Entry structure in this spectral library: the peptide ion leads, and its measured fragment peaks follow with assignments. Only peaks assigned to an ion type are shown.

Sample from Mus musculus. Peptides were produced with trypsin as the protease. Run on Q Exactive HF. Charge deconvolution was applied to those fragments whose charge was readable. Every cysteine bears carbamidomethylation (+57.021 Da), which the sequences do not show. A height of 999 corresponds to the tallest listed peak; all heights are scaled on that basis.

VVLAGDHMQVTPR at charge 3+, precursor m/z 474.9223
m/z: 612.813; Int: 484 [y11++]
m/z: 600.350; Int: 106 [y5]
m/z: 556.272; Int: 231 [y10++]
m/z: 434.728; Int: 166 [y7++]
m/z: 272.173; Int: 999 [y2]
m/z: 255.147; Int: 498 [y2-NH3]
m/z: 199.145; Int: 225 [b2]
m/z: 175.120; Int: 191 [y1]
m/z: 171.150; Int: 631 [a2]
m/z: 104.054; Int: 809 [immonium M]
Confidence: confident

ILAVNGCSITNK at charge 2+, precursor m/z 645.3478
m/z: 1063.521; Int: 368 [y10]
m/z: 992.486; Int: 165 [y9]
m/z: 893.419; Int: 198 [y8]
m/z: 779.375; Int: 120 [y7]
m/z: 362.205; Int: 107 [y3]
m/z: 298.213; Int: 447 [b3]
m/z: 227.176; Int: 545 [b2]
m/z: 199.181; Int: 999 [a2]
m/z: 147.113; Int: 113 [y1]
m/z: 129.103; Int: 230 [y1-H2O]
Confidence: confident

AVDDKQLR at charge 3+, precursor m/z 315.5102
m/z: 873.483; Int: 105 [y7]
m/z: 774.413; Int: 770 [y6]
m/z: 757.386; Int: 90 [y6-NH3]
m/z: 659.386; Int: 905 [y5]
m/z: 642.359; Int: 180 [y5-NH3]
m/z: 544.358; Int: 471 [y4]
m/z: 527.332; Int: 217 [y4-NH3]
m/z: 416.263; Int: 766 [y3]
m/z: 399.237; Int: 111 [y3-NH3]
m/z: 378.704; Int: 37 [y6-H2O++]
m/z: 321.191; Int: 41 [y5-H2O++]
m/z: 288.204; Int: 322 [y2]
m/z: 244.130; Int: 34 [internal DK]
m/z: 215.103; Int: 22 [internal VD]
m/z: 187.109; Int: 34 [internal VD-CO]
m/z: 175.120; Int: 524 [y1]
m/z: 171.114; Int: 169 [b2]
m/z: 158.093; Int: 95 [y1-NH3]
m/z: 143.118; Int: 999 [a2]
Confidence: confident